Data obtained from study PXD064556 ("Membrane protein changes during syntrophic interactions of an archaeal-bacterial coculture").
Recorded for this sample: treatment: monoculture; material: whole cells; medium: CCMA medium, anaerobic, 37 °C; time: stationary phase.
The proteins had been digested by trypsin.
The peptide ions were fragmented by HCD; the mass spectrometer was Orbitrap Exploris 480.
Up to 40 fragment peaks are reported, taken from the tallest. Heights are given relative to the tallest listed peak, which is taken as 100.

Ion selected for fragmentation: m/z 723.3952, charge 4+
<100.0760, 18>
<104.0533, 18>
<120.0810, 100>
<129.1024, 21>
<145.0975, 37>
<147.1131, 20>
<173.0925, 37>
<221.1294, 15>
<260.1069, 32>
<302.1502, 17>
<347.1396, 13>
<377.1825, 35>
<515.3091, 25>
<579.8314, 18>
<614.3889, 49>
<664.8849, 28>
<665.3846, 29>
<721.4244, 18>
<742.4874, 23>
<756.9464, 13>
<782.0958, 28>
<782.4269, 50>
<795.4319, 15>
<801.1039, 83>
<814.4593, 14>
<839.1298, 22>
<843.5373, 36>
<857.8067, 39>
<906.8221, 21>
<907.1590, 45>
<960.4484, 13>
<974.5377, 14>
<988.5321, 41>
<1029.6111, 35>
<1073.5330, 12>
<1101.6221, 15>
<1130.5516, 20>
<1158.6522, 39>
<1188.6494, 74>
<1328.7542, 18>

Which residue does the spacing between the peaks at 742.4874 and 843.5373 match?
Gap: 101.0499 | Match: threonine (T) | Residue mass: 101.0477

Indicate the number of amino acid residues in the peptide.
A total of 28 residues.

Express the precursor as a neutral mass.
Evaluating 4 × (m/z − 1.00728) gives 2889.552 Da.

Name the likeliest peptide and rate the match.
ATFGIGPGDKATFDALGIEWTKPVGTIK 99%

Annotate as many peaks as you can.
120.0810: Imm-F
801.1039: y23(3+)
782.4269: y22(3+)+i
614.3889: y6
907.1590: y26(3+)+i
857.8067: y25(3+)
1158.6522: y10
173.0925: b2
145.0975: a2
843.5373: y8
1029.6111: y9
377.1825: b4
665.3846: y12(2+)+i
782.0958: y22(3+)
664.8849: y12(2+)
515.3091: y9(2+)
742.4874: y7
906.8221: y26(3+)
129.1024: y1-H2O
147.1131: y1
579.8314: y10(2+)
1328.7542: y12
721.4244: y13(2+)
302.1502: b3-H2O
814.4593: y15(2+)
756.9464: y14(2+)

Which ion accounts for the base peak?
The ion Imm-F gives the peak at m/z 120.0810; it corresponds to the immonium ion of phenylalanine.

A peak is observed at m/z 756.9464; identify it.
Peak at m/z 756.9464, assigned y14(2+): the last 14 residues (ALGIEWTKPVGTIK), charge 2+.

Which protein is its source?
5,10-methylenetetrahydromethanopterin reductase (mer, Q6M159, Methanococcus maripaludis), residues 88 to 115.